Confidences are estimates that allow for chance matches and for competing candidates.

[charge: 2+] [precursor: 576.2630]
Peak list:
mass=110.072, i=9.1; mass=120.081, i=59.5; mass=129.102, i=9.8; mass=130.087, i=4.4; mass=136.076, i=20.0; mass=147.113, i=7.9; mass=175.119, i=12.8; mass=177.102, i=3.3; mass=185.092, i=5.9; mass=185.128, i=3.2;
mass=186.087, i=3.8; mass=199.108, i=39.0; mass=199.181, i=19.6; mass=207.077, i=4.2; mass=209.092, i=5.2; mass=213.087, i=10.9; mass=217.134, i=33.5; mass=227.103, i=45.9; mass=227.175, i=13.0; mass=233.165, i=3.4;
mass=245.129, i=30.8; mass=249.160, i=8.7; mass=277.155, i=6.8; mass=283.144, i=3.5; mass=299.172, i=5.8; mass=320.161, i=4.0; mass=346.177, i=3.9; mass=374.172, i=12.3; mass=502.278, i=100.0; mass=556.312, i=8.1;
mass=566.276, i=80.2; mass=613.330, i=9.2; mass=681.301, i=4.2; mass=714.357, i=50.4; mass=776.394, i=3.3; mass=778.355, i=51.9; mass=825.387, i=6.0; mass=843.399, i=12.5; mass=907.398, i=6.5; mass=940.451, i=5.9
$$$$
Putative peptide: FPEPDPFM[Oxidation]R
ID confidence: high, 99%
Close rivals: none close
Molecular formula: C53H74N12O15S; Calculated monoisotopic mass: 1150.5117 Da; Error: -0.2 ppm; Intensity explained: 78%; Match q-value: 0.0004
Peak identities:
y(4)-CH4SO+ 502.278
y(4)+ 566.276
imm(F) 120.081
y(6)+ 778.355
y(6)-CH4SO+ 714.357
PE internal 227.103
PE-CO internal 199.108
a(2)+ 217.134
b(2)+ 245.129
y(1)+ 175.119
y(7)-CH4SO+ 843.399
b(3)+ 374.172
PD internal 213.087
y(7)+ 907.398
PD-CO internal 185.092
y(8)-CH4SO+ 940.451
PE-H2O internal 209.092
y(5)+ 681.301
a(3)+ 346.177

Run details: Organisms in this study: Spodoptera frugiperda and Trichoplusia ni. Sample details: strain: Sf21; material: cells; extract: tryptic peptides, high pH reversed-phase prefractionated; method: MaxQuant Andromeda peak list, HCD FTMS. Cleavage enzyme: trypsin. These are deconvoluted peaks, so an ion of higher charge, the precursor included, can appear at its 1+ m/z.